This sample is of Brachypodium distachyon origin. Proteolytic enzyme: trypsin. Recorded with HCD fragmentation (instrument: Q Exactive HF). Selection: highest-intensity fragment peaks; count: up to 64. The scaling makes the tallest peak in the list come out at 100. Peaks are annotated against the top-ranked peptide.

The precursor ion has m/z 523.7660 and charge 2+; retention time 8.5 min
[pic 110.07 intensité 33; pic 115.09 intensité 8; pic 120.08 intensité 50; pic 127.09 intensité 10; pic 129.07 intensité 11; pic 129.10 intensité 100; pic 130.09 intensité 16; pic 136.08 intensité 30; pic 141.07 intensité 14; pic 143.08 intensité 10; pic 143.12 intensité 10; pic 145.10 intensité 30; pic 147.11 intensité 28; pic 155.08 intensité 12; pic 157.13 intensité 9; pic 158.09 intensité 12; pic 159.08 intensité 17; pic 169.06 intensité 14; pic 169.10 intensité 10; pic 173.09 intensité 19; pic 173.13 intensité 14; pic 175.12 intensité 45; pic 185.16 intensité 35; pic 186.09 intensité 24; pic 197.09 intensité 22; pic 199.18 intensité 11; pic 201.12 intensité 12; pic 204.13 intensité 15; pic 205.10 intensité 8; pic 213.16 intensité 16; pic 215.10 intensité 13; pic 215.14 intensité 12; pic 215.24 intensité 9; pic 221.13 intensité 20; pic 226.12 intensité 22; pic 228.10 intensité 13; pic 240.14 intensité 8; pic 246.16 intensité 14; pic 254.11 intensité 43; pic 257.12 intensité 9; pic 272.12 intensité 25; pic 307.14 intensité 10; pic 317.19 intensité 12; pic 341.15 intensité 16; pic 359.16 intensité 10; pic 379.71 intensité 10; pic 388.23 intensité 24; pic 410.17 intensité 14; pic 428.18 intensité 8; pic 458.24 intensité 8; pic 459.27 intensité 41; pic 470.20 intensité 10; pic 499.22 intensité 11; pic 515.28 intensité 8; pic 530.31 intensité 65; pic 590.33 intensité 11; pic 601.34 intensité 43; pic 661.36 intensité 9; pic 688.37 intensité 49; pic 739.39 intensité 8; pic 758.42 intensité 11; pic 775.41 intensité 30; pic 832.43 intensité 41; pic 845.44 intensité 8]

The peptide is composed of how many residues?
12 amino acid residues.

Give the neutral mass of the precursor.
M = (m/z − 1.00728) × 2 = 1045.517 Da.

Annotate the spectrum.
mz,ion
530.31,y6
688.37,y8
175.12,y1
254.11,b3-H2O
601.34,y7
459.27,y5
832.43,y10
775.41,y9
272.12,b3
388.23,y4
197.09,b2-H2O
159.08,internal TG
341.15,b4-H2O
141.07,internal TG-H2O
246.16,y2
215.10,b2
317.19,y3
158.09,y1-NH3
499.22,b6-H2O
143.08,internal AA
359.16,b4
458.24,y11-H2O 2+
115.09,internal AA-CO
428.18,b5-H2O

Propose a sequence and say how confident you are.
(ac)-ATGSSAAAAAAR (near certain, 99%)

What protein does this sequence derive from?
Uncharacterized protein (LOC100843420, I1IXZ5), residues 2 to 13.